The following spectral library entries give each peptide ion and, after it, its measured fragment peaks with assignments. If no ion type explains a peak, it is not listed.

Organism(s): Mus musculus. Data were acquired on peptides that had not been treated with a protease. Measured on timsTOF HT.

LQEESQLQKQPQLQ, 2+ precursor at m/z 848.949
1212.630 = 0.438 b10+
1084.566 = 0.870 b9+
956.474 = 0.349 b8+
869.491 = 0.503 y7+
840.434 = 0.515 p-NH3++
776.403 = 0.497 b13++ M+1
775.906 = 0.367 b13++
741.436 = 0.568 y6+
719.370 = 0.491 b12++
715.329 = 0.449 b6+
655.332 = 0.532 b11++
646.827 = 0.449 b11-NH3++
613.328 = 0.325 y5+
606.817 = 0.456 b10++
500.240 = 0.325 b4+
485.274 = 1.000 y4+
371.194 = 0.308 b3+
Certainty: 0.99